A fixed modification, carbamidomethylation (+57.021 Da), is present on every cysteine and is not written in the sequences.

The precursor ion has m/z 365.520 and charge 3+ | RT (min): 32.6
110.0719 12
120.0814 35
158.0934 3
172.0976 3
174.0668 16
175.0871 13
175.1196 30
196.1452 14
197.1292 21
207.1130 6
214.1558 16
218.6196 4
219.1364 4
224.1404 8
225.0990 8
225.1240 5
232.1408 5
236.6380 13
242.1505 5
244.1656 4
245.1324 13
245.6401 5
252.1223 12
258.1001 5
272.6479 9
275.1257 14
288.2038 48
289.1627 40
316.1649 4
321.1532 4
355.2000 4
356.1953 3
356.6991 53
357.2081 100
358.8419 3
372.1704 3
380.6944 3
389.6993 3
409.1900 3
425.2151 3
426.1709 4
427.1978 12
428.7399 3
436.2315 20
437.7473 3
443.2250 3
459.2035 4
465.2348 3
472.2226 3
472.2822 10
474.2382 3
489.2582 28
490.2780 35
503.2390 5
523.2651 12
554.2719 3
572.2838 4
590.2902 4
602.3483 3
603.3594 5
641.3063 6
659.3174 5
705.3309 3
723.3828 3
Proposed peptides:
  FSHSLSFGGR (prob. 99%)
Molecular formula: C49H71N15O14 | Explained intensity: 28% | Bond coverage: 8 of 9 | Stretches of unproven order: S2-H3
Annotation:
110.0719 12 H immonium
120.0814 35 F immonium
158.0934 3 y1-17
172.0976 3 none
174.0668 16 none
175.0871 13 none
175.1196 30 y1
196.1452 14 none
197.1292 21 none
207.1130 6 a2
214.1558 16 none
218.6196 4 y4^2+
219.1364 4 none
224.1404 8 none
225.0990 8 none
225.1240 5 none
232.1408 5 y2
236.6380 13 none
242.1505 5 none
244.1656 4 none
245.1324 13 none
245.6401 5 none
252.1223 12 none
258.1001 5 none
272.6479 9 none
275.1257 14 none
288.2038 48 none
289.1627 40 y3
316.1649 4 none
321.1532 4 b6-18^2+
355.2000 4 none
356.1953 3 none
356.6991 53 none
357.2081 100 none
358.8419 3 none
372.1704 3 b3
380.6944 3 none
389.6993 3 none
409.1900 3 none
425.2151 3 int(SHSL)
426.1709 4 none
427.1978 12 none
428.7399 3 none
436.2315 20 y4
437.7473 3 none
443.2250 3 none
459.2035 4 b4
465.2348 3 y9-18^2+
472.2226 3 none
472.2822 10 none
474.2382 3 y9^2+
489.2582 28 none
490.2780 35 none
503.2390 5 none
523.2651 12 y5
554.2719 3 b5-18
572.2838 4 b5
590.2902 4 none
602.3483 3 none
603.3594 5 none
641.3063 6 b6-18
659.3174 5 b6
705.3309 3 none
723.3828 3 y7

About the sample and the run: The sample under study is from Homo sapiens. Method used for fragmentation: HCD.